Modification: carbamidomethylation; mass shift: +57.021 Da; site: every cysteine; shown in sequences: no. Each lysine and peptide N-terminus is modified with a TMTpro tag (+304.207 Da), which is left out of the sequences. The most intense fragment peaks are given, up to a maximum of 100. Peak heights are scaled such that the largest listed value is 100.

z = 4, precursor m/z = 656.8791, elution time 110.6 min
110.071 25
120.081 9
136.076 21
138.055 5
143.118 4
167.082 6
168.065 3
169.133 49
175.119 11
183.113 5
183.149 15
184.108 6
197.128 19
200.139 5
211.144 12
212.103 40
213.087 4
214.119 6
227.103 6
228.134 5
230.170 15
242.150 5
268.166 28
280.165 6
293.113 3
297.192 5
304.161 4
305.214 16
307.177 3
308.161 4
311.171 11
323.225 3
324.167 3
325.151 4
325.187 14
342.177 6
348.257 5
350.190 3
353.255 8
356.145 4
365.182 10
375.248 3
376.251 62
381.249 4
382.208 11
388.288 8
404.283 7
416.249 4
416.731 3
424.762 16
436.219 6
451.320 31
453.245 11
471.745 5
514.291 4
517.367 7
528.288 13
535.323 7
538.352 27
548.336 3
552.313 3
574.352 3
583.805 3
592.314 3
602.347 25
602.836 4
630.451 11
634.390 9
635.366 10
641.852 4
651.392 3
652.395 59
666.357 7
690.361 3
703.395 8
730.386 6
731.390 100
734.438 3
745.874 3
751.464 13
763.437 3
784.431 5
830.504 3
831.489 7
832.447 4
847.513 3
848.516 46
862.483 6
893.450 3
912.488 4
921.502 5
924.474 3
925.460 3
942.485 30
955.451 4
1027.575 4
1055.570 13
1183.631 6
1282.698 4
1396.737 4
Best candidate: APEEPNIQVNPLGIPVNSK
Assignment confidence: 0.99
Theoretical neutral mass: 2623.4830 Da
Precursor mass error: +1.6 ppm
Matched intensity: 72%
Bond coverage: 13 of 18
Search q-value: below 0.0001
Protein: Cell surface glycoprotein MUC18 (MCAM, P43121)
Protein positions: 135-153
Taxon: Homo sapiens
Measured neutral mass: 2623.487 Da
Residues the ladder does not order: P2-E3, P5-N6, P11-I14
Identified fragments:
ion	m/z
b4	731.390
b1	376.251
y3	652.395
int(PV-CO)	169.133
y5	848.516
int(PN)	212.103
y1	451.320
b6	942.485
int(PLG)	268.166
y2	538.352
b3	602.347
int(PV)	197.128
intact tag	305.214
y5++	424.762
int(PL-CO)	183.149
int(PNI)	325.187
b7	1055.570
y4	751.464
int(PL)	211.144
int(VNP)	311.171
int(NPLG)	382.208
int(PNIQ)	453.245
y3-NH3	635.366
y3-H2O	634.390
a4	703.395
int(PNIQVN)	666.357
y5-NH3	831.489
int(PN-CO)	184.108
int(VN)	214.119
int(QVN)	342.177
b8	1183.631
int(PE)	227.103
int(IQ)	242.150
a1	348.257
int(NI)	228.134
int(NI-CO)	200.139
int(PEE)	356.145
y5-NH3++	416.249
int(PLGI)	381.249
b9	1282.698
b10	1396.737
a7	1027.575
y5-H2O	830.504
a3	574.352
int(PNIQV)	552.313
b6-NH3	925.460
b6-H2O	924.474
y4-NH3	734.438

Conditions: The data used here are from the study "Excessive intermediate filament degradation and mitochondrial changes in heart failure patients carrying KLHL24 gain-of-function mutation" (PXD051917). Material from Homo sapiens was analysed. The peptides come from proteins digested with trypsin. Spectra from Orbitrap Exploris 480, fragmentation method HCD.